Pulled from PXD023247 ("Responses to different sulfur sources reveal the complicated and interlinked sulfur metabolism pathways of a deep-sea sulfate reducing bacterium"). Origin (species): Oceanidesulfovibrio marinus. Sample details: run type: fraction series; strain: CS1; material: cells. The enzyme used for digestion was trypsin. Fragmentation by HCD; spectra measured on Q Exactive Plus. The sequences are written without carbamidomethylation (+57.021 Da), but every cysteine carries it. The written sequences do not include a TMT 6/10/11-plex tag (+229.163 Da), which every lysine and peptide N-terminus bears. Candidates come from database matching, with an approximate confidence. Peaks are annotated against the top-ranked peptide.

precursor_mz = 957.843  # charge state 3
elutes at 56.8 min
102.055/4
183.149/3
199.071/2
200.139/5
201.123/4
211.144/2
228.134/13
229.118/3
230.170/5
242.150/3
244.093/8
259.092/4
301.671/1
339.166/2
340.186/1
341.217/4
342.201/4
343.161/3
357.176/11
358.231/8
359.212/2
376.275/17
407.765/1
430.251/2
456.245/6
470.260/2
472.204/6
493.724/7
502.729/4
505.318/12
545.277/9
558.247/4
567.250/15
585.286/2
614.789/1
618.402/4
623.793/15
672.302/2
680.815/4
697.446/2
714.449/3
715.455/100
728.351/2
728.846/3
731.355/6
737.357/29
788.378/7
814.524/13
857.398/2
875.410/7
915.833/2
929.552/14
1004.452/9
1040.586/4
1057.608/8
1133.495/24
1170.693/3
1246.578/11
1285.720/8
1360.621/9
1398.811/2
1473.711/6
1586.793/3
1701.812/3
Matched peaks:
102.06 immonium E
183.15 PL-CO internal
200.14 IN-CO internal
201.12 ID-CO internal
211.14 PL internal
228.13 IN internal
229.12 ID internal
230.17 tag ion
242.15 LQ internal
244.09 QD internal
259.09 EE internal
339.17 EIN-H2O internal
340.19 PLE internal
341.22 INL internal
342.20 LID internal
343.16 QDV internal
357.18 EIN internal
358.23 y4²⁺
359.21 b1
376.28 y1
407.77 y5²⁺
430.25 b2
456.25 NLID internal
470.26 EINL internal
472.20 DLQD internal
505.32 y2
545.28 b3
618.40 y3
697.45 y4-H2O
715.46 y4
731.36 b4
788.38 b5
814.52 y5
857.40 b6-H2O
875.41 b6
929.55 y6
1004.45 b7
1040.59 y7-NH3
1057.61 y7
1133.50 b8
1170.69 y8
1246.58 b9
1285.72 y9
1360.62 b10
1398.81 y10
1473.71 b11
1586.79 b12
1701.81 b13
Best hit: EADWGSEEINLIDLQDVPLEK
Chance of being right: 0.99
PTMs: only the fixed ones | Matched intensity: 80% | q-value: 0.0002 | Neutral mass: 2870.507 Da